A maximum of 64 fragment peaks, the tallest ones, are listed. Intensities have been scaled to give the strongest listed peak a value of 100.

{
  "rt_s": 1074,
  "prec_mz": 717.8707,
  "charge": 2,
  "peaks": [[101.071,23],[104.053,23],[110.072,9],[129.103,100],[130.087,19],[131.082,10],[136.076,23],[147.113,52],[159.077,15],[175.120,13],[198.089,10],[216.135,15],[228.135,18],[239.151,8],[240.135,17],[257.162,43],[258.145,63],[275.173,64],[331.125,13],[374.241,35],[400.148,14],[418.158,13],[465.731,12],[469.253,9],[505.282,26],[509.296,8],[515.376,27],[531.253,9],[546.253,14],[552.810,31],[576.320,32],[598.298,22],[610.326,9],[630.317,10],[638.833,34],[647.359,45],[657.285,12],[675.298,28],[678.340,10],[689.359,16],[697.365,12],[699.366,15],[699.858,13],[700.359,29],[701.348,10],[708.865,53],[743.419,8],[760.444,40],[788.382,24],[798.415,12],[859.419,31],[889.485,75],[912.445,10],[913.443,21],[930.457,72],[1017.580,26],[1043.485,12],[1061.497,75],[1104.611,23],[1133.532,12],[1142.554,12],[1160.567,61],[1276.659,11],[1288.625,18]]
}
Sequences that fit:
1. GTGDSKELAAMVQK (prob. 99%)
Chemical formula: C59H103N17O22S; Calculated monoisotopic mass: 1433.7184 Da; Mass error: +5.9 ppm; Matched intensity: 83%; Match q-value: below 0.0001; Species: Nitratidesulfovibrio vulgaris; Order taken from the database: none
Peak annotations: 147.11 y1, 275.17 y2, 374.24 y3, 505.28 y4, 576.32 y5, 647.36 y6, 760.44 y7, 889.49 y8, 1017.58 y9, 509.30 y9 2+, 1104.61 y10, 552.81 y10 2+, 610.33 y11 2+, 1276.66 y12, 638.83 y12 2+, 689.36 y13 2+, 159.08 b2, 331.13 b4, 418.16 b5, 546.25 b6, 675.30 b7, 788.38 b8, 859.42 b9, 930.46 b10, 465.73 b10 2+, 1061.50 b11, 531.25 b11 2+, 1160.57 b12, 1288.63 b13, 129.10 y1-H2O, 130.09 y1-NH3, 257.16 y2-H2O, 258.15 y2-NH3, 743.42 y7-NH3, 198.09 b3-H2O, 400.15 b5-H2O, 657.29 b7-H2O, 912.45 b10-H2O, 1043.49 b11-H2O, 1142.55 b12-H2O, 131.08 a2, 708.87 precursor-H2O 2+, 216.14 int(SK), 228.14 int(VQ), 101.07 immonium Q, 104.05 immonium M

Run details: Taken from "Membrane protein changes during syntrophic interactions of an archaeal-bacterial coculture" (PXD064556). Species in the dataset: Nitratidesulfovibrio vulgaris str. Hildenborough and Methanococcus maripaludis S2. Experimental condition: material: whole cells; medium: CCMA medium, anaerobic, 37 °C; time: stationary phase. Protein digestion was performed with trypsin. Fragmentation: HCD; instrument: Orbitrap Exploris 480.